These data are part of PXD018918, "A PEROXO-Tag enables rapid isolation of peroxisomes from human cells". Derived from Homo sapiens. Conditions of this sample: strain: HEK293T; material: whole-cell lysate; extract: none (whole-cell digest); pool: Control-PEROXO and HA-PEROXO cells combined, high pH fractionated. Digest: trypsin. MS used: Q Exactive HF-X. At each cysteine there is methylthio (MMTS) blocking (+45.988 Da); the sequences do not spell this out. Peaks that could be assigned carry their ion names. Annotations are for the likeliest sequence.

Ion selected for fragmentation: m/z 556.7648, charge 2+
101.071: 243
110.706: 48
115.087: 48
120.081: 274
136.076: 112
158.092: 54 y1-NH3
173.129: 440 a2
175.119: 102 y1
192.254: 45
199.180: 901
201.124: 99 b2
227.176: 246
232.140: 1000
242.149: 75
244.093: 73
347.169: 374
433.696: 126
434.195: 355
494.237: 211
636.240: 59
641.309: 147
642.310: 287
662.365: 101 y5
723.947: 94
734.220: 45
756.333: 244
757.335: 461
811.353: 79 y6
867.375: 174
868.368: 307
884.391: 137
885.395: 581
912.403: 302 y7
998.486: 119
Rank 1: SITCWTLSR (prob. 90%)
Calculated monoisotopic mass: 1111.5154 Da | Precursor mass error: -0.3 ppm | Cleavages seen: 4 of 8 | Protein: Transportin-1 (TNPO1, Q92973) | Species: Homo sapiens | Precursor neutral mass: 1111.515 Da | Order not fixed by the main ion series: S1-I2, W5-S8